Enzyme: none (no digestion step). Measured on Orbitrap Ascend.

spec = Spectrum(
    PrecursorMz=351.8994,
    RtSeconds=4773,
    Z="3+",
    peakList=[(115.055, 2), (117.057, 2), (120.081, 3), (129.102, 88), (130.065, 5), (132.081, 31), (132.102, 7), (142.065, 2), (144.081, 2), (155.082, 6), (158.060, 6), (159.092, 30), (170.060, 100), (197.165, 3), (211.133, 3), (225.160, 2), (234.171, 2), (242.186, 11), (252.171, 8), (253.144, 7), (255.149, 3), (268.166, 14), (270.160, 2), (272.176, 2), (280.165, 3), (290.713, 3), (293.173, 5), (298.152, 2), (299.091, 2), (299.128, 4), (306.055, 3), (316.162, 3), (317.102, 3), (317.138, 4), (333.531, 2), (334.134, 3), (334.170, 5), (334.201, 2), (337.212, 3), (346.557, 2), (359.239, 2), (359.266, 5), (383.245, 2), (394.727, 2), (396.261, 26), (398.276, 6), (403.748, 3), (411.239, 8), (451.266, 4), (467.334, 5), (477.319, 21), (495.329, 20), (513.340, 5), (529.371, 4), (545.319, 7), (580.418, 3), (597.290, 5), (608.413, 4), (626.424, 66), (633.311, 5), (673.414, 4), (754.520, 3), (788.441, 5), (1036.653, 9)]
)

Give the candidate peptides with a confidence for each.
WLKPGLKVL
Confidence: 99%

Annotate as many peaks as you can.
y6 626.424; immonium W 159.092; int LKPG 396.261; int PGLKV 495.329; int PGL 268.166; b3-17 411.239; y1 132.102; int GLKV 398.276; y3 359.266; y5 529.371; y7 754.520; b7-17(2+) 403.748; a2 272.176